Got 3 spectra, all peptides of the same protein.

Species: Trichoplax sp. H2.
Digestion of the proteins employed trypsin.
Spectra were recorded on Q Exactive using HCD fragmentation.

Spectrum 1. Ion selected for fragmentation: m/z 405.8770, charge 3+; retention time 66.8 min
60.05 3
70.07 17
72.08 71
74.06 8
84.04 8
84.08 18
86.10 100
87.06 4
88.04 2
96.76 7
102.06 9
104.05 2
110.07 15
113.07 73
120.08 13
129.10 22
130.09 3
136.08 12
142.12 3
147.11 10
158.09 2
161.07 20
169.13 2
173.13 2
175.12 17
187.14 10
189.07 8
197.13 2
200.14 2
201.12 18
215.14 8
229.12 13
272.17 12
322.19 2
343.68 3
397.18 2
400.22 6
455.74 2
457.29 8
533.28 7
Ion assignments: 175.12: y1+ +R | 272.17: y2+ +P | 457.29: y4+ +GK | 343.68: y6++ +ND | 400.22: y7++ +L | 189.07: b2+ +GM | 158.09: y1-NH3+ | 455.74: y8-H2O++ | 161.07: a2+ | 201.12: VE-CO internal | 229.12: VE internal | 70.07: imm P | 72.08: imm V | 84.04: imm E-H2O | 84.08: imm K-NH3 | 86.10: imm L/I | 87.06: imm N | 88.04: imm D | 102.06: imm E | 104.05: imm M
Assignment: GMVELNDGKPR (98%)

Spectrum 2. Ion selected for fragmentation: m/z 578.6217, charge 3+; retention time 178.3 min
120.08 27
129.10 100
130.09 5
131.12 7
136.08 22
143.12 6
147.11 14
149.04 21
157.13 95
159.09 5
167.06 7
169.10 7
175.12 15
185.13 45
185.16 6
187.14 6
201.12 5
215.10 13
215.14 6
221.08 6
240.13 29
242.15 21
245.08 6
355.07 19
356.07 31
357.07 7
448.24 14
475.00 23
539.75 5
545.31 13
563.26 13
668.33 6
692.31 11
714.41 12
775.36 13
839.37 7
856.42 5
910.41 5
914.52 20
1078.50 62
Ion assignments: 175.12: y1+ +R | 448.24: y3+ +C[Carbamidomethyl]L | 563.26: y4+ +D | 692.31: y5+ +E | 839.37: y6+ +F | 910.41: y7+ +A | 1078.50: y9+ +PA | 539.75: y9++ | 668.33: y11++ +EK | 775.36: y13++ +VD | 185.13: b2+ +AL | 157.13: a2+ | 169.10: PA internal | 215.10: VD internal | 240.13: PAA internal | 245.08: DE internal | 120.08: imm F
Assignment: ALVDEKPAAFEDC[Carbamidomethyl]LR (99%)

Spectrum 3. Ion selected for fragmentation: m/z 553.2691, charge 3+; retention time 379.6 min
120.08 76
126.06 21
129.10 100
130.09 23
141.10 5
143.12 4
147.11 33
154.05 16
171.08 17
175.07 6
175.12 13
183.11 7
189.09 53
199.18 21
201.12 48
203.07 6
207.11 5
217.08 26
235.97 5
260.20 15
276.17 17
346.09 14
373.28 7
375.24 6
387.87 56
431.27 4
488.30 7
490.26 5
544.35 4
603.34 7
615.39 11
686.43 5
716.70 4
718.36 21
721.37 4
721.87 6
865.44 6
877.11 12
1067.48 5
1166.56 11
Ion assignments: 147.11: y1+ +K | 260.20: y2+ +L | 373.28: y3+ +L | 488.30: y4+ +D | 603.34: y5+ +D | 718.36: y6+ +D | 865.44: y7+ +F | 1067.48: y9+ +DS | 1166.56: y10+ +V | 721.37: y12++ +FK | 217.08: b2+ +SE | 129.10: y1-H2O+ | 130.09: y1-NH3+ | 189.09: a2+ | 175.07: DS-CO internal | 203.07: DS internal | 276.17: FK internal | 346.09: DDD internal | 375.24: FKV internal | 490.26: FKVD internal | 120.08: imm F
Assignment: SEFKVDSFDDDLLK (99%)

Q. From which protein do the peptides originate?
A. E1 ubiquitin-activating enzyme (TRIADDRAFT_25768, B3RWM5, Trichoplax adhaerens).

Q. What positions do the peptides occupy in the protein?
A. GMVELNDGKPR (214-224), SEFKVDSFDDDLLK (328-341), ALVDEKPAAFEDCLR (651-665).

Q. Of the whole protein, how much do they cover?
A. Coverage: 40 of 1016 residues, 4%.